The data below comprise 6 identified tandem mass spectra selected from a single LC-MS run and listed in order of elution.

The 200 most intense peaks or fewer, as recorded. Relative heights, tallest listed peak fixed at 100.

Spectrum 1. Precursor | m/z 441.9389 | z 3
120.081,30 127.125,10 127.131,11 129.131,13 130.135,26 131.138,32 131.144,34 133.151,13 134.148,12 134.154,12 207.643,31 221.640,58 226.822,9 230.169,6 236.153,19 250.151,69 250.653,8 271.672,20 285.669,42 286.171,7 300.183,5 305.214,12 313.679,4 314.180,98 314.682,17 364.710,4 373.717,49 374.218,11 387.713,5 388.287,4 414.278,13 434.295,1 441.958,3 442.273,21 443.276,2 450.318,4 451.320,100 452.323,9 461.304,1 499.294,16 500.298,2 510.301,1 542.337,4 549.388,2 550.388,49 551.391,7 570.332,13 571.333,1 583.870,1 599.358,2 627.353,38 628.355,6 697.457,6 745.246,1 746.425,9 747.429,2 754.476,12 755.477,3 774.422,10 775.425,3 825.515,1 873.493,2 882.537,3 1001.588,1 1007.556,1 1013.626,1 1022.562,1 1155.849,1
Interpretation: [TMTpro]-HGAGFVK[TMTpro] (confident)
Calculated mass: 1322.7956 Da
Residues the ladder does not order: none
Annotation: 120.08 imm F; 127.13 reporter; 127.13 reporter; 129.13 reporter; 130.14 reporter; 131.14 reporter; 131.14 reporter; 133.15 reporter; 134.15 reporter; 134.15 reporter; 221.64 b(1)(2+); 250.15 b(2)(2+); 250.65 b(2)(2+) 13C; 285.67 b(3)(2+); 286.17 b(3)(2+) 13C; 305.21 tag ion; 314.18 b(4)(2+); 314.68 b(4)(2+) 13C; 387.71 b(5)(2+); 414.28 a(1); 434.30 y(1)-NH3; 451.32 y(1); 452.32 y(1) 13C; 499.29 b(2); 500.30 b(2) 13C; 542.34 a(3); 550.39 y(2); 551.39 y(2) 13C; 570.33 b(3); 571.33 b(3) 13C; 599.36 a(4); 627.35 b(4); 628.36 b(4) 13C; 697.46 y(3); 746.43 a(5); 747.43 a(5) 13C; 754.48 y(4); 755.48 y(4) 13C; 774.42 b(5); 775.43 b(5) 13C; 825.52 y(5); 873.49 b(6); 882.54 y(6)

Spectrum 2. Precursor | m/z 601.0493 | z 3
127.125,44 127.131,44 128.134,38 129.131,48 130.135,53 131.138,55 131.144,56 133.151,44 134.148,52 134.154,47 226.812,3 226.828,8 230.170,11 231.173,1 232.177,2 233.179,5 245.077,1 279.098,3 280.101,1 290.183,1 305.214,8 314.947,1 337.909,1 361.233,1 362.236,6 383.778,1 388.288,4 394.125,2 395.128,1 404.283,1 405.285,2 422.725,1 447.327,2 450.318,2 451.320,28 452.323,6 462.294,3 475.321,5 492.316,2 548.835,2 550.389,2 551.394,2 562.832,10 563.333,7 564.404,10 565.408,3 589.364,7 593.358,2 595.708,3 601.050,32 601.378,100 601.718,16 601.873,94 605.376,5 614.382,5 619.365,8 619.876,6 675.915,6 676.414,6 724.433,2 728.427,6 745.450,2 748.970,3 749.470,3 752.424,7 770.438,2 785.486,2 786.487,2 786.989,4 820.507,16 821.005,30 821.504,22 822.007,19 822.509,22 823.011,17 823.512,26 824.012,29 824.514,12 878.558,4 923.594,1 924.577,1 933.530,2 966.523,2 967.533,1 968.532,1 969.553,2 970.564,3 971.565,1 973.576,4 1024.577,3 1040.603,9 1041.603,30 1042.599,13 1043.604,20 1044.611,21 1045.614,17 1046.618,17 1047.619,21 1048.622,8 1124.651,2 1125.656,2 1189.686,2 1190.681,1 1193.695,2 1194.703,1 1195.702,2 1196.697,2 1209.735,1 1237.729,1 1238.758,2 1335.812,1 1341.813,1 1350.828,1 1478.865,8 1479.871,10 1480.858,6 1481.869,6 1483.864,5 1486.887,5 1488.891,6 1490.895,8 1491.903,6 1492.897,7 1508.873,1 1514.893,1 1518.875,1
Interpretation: [TMTpro]-GK[TMTpro]ESNIIK[TMTpro] (probable)
Calculated mass: 1800.1291 Da
Residues the ladder does not order: K2-E3, S4-N5
Annotation: 127.13 reporter; 127.13 reporter; 128.13 reporter; 129.13 reporter; 130.14 reporter; 131.14 reporter; 131.14 reporter; 133.15 reporter; 134.15 reporter; 134.15 reporter; 305.21 tag ion; 362.24 b(1); 451.32 y(1); 452.32 y(1) 13C; 462.29 b(3)(2+); 562.83 b(5)(2+); 563.33 b(5)(2+) 13C; 564.40 y(2); 565.41 y(2) 13C; 601.05 precursor(3+); 619.37 b(6)(2+); 675.92 b(7)(2+); 676.41 b(7)(2+) 13C; 878.56 y(5); 923.59 b(3); 1124.65 b(5); 1125.66 b(5) 13C; 1237.73 b(6); 1350.83 b(7)

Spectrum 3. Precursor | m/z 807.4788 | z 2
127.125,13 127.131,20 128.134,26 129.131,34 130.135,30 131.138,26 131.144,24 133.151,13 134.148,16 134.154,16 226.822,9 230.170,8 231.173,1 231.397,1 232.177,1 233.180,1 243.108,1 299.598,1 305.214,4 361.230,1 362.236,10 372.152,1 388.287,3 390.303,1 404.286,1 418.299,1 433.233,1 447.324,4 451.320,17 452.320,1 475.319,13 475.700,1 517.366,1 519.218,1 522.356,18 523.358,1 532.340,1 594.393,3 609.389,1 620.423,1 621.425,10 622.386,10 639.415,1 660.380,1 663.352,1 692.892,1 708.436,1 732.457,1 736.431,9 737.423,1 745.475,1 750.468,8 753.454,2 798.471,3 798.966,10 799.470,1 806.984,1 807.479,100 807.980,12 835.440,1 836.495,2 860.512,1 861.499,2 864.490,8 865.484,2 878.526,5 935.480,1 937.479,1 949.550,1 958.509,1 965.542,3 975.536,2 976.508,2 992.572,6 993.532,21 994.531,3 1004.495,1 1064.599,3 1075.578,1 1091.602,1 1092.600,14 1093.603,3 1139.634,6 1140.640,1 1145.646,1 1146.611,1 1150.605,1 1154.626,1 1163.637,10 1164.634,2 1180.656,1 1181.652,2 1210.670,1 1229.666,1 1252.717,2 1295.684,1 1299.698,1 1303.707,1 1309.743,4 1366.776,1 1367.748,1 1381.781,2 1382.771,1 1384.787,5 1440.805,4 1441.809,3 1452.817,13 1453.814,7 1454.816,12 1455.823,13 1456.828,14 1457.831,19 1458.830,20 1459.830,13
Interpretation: [TMTpro]-GLFNQEVAK[TMTpro] (confident)
Calculated mass: 1612.9434 Da
Residues the ladder does not order: none
Annotation: 127.13 reporter; 127.13 reporter; 128.13 reporter; 129.13 reporter; 130.14 reporter; 131.14 reporter; 131.14 reporter; 133.15 reporter; 134.15 reporter; 134.15 reporter; 243.11 int(NQ); 305.21 tag ion; 362.24 b(1); 372.15 int(NQE); 447.32 a(2); 451.32 y(1); 452.32 y(1) 13C; 475.32 b(2); 519.22 int(FNQE); 522.36 y(2); 523.36 y(2) 13C; 594.39 a(3); 621.43 y(3); 622.39 b(3); 708.44 a(4); 732.46 y(4)-H2O; 736.43 b(4); 750.47 y(4); 798.47 precursor-H2O(2+); 798.97 precursor-NH3(2+); 799.47 precursor-NH3(2+) 13C; 807.48 precursor(2+); 807.98 precursor(2+) 13C; 836.50 a(5); 860.51 y(5)-H2O; 861.50 y(5)-NH3; 864.49 b(5); 878.53 y(5); 965.54 a(6); 976.51 b(6)-NH3; 992.57 y(6); 993.53 b(6); 994.53 b(6) 13C; 1064.60 a(7); 1075.58 b(7)-NH3; 1092.60 b(7); 1093.60 b(7) 13C; 1139.63 y(7); 1140.64 y(7) 13C; 1146.61 b(8)-NH3; 1163.64 b(8); 1164.63 b(8) 13C; 1252.72 y(8)

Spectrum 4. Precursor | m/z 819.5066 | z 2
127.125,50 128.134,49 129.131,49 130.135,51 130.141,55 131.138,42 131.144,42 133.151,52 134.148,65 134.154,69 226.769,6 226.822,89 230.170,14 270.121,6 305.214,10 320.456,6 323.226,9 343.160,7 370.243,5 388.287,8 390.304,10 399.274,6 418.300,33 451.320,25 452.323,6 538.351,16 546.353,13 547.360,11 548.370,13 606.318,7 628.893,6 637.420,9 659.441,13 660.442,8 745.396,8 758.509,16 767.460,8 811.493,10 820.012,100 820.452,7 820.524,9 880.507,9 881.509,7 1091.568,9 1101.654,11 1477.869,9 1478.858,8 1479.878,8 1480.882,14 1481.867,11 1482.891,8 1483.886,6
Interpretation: [TMTpro]-IQLVNEVSK[TMTpro] (confident)
Calculated mass: 1637.0009 Da
Residues the ladder does not order: N5-E6
Annotation: 127.13 reporter; 128.13 reporter; 129.13 reporter; 130.14 reporter; 130.14 reporter; 131.14 reporter; 131.14 reporter; 133.15 reporter; 134.15 reporter; 134.15 reporter; 305.21 tag ion; 343.16 int(VNE); 390.30 a(1); 418.30 b(1); 451.32 y(1); 452.32 y(1) 13C; 538.35 y(2); 546.35 b(2); 637.42 y(3); 659.44 b(3); 660.44 b(3) 13C; 758.51 b(4); 880.51 y(5); 881.51 y(5) 13C

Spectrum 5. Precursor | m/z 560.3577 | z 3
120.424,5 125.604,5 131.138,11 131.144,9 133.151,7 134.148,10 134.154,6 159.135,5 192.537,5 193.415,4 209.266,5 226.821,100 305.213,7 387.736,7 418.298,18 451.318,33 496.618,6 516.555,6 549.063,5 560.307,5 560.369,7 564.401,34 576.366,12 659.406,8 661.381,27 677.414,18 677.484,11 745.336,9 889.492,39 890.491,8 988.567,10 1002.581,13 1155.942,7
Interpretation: [TMTpro]-LQDIDLLIK[TMTpro] (confident)
Calculated mass: 1678.0526 Da
Residues the ladder does not order: Q2-D3, I4-D5
Annotation: 131.14 reporter; 131.14 reporter; 133.15 reporter; 134.15 reporter; 134.15 reporter; 305.21 tag ion; 418.30 b(1); 451.32 y(1); 564.40 y(2); 661.38 b(3); 677.48 y(3); 889.49 b(5); 890.49 b(5) 13C; 1002.58 b(6)

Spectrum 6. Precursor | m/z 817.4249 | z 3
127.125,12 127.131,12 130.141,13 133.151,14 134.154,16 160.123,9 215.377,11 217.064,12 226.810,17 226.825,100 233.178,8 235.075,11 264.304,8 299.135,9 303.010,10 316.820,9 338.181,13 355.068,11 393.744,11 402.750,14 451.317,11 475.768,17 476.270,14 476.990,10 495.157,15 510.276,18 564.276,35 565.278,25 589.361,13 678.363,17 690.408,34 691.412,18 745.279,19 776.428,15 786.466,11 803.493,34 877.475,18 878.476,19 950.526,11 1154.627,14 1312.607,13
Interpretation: [TMTpro]-GINTLM[Oxidation]SMEYLTVIPEYR (probable)
Calculated mass: 2449.2558 Da
Residues the ladder does not order: G1-N3, S7-L11, V13-I14, P15-E16, Y17-R18
Annotation: 127.13 reporter; 127.13 reporter; 130.14 reporter; 133.15 reporter; 134.15 reporter; 338.18 y(2); 495.16 int(M[Oxidation]SME); 564.28 y(4); 565.28 y(4) 13C; 589.36 b(3); 690.41 b(4); 691.41 b(4) 13C; 776.43 y(6); 786.47 b(5)-NH3; 803.49 b(5); 877.48 y(7); 878.48 y(7) 13C; 950.53 b(6)

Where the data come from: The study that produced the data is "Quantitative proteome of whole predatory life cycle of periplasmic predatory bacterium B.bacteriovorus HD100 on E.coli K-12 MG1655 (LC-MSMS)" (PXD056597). In terms of species, the sample is from Bdellovibrio bacteriovorus HD100. Sample details: strain: HD100 and K-12 MG1655; material: cell pellet; genotype: wild type; medium: Ca/HEPES buffer. Protein cleavage by trypsin. Mass spectrometer used: Orbitrap Fusion Lumos.